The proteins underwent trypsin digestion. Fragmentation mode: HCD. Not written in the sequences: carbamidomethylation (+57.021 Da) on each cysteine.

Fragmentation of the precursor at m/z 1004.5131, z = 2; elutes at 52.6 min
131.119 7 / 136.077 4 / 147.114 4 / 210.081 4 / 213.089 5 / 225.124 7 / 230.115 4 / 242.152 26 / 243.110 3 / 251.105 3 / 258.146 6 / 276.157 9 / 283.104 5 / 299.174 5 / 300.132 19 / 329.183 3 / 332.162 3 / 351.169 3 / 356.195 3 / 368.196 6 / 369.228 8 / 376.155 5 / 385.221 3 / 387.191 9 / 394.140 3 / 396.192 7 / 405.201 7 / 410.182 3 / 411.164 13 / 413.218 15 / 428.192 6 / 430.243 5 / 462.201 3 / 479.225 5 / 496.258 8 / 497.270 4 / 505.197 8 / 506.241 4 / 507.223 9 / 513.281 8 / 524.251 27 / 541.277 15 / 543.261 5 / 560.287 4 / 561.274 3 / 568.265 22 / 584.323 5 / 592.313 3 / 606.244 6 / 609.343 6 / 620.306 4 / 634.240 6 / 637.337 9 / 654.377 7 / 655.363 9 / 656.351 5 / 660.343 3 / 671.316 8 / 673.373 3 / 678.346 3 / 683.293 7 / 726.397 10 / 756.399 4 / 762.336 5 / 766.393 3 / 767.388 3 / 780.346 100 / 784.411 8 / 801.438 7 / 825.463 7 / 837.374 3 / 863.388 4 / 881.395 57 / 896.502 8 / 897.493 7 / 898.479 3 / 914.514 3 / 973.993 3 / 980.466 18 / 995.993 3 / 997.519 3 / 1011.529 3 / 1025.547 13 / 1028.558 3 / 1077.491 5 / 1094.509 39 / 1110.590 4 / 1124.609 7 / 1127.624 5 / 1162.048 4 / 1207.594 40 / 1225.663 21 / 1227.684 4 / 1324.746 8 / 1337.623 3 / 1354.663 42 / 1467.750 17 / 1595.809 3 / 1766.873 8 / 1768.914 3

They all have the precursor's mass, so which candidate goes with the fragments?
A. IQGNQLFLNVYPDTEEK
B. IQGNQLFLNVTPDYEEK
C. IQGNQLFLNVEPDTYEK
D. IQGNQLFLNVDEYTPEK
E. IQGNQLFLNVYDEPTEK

The answer is B.

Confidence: 99%
Peak assignments: 147.114 = y1, 276.157 = y2, 405.201 = y3, 568.265 = y4, 683.293 = y5, 780.346 = y6, 881.395 = y7, 980.466 = y8, 1094.509 = y9, 1207.594 = y10, 1354.663 = y11, 1467.750 = y12, 1595.809 = y13, 1766.873 = y15, 242.152 = b2, 299.174 = b3, 413.218 = b4, 541.277 = b5, 801.438 = b7, 914.514 = b8, 1028.558 = b9, 1127.624 = b10, 258.146 = y2-H2O, 387.191 = y3-H2O, 762.336 = y6-H2O, 863.388 = y7-H2O, 1077.491 = y9-NH3, 225.124 = b2-NH3, 396.192 = b4-NH3, 524.251 = b5-NH3, 637.337 = b6-NH3, 784.411 = b7-NH3, 896.502 = b8-H2O, 897.493 = b8-NH3, 1011.529 = b9-NH3, 385.221 = a4, 513.281 = a5, 995.993 = p-NH3^2, 213.089 = int. PD, 243.110 = int. NQ, 300.132 = int. QGN, 356.195 = int. NQL, 376.155 = int. PDY, 428.192 = int. QGNQ, 505.197 = int. PDYE, 634.240 = int. PDYEE, 136.077 = immonium Y